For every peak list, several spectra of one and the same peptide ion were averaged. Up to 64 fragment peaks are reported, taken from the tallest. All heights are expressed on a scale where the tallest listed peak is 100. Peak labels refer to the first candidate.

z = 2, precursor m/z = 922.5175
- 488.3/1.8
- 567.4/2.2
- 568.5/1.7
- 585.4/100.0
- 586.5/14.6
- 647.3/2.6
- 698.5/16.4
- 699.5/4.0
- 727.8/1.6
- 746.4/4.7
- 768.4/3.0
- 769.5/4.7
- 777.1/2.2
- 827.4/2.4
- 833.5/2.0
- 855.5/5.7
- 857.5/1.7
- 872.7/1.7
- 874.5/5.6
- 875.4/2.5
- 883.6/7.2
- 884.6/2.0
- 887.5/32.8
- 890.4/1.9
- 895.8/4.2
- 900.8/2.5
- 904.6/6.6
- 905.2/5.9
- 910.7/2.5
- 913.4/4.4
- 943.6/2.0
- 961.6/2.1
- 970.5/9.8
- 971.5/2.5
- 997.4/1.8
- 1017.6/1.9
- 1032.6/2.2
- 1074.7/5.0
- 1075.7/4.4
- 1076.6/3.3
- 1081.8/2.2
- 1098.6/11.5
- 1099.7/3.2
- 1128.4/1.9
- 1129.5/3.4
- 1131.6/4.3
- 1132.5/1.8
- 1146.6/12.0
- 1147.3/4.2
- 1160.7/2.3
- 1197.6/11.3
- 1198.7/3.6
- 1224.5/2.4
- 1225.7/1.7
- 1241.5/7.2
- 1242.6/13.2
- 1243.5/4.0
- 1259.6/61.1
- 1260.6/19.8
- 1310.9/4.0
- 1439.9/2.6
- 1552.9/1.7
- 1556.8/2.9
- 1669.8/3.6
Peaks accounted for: y4 = 488.3, y5 = 585.4, y6 = 698.5, y7 = 769.5, y8 = 883.6, y9 = 970.5, y10 = 1098.6, y11 = 1197.6, y12 = 1310.9, y13 = 1439.9, y14^2 = 777.1, b5 = 647.3, b6 = 746.4, b7 = 874.5, b8 = 961.6, b10 = 1146.6, b11 = 1259.6, b14 = 1556.8, b15 = 1669.8, y5-18 = 567.4, b7-17 = 857.5, b8-18 = 943.6, b10-17 = 1129.5, b11-17 = 1242.6, y5 iso1 = 586.5, y6 iso1 = 699.5, b7 iso1 = 875.4, y8 iso1 = 884.6, y9 iso1 = 971.5, y10 iso1 = 1099.7, y11 iso1 = 1198.7, b11-17 iso1 = 1243.5, b11 iso1 = 1260.6
Leading candidate: YQIEIVQSNALPSLLR
Posterior probability: 0.99
Mods: none
Formula: C83H138N22O25
Calculated mass: 1843.0203 Da
Matched intensity: 73%
Backbone bonds with an ion: 13 of 15
From protein: Vacuolar protein 8 (vac8, O43028)
Stretches of unproven order: Y1-Q2, S13-L14

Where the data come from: Organism of origin: Schizosaccharomyces pombe. The method of fragmentation was CID. Fragment tolerance: 0.5 m/z.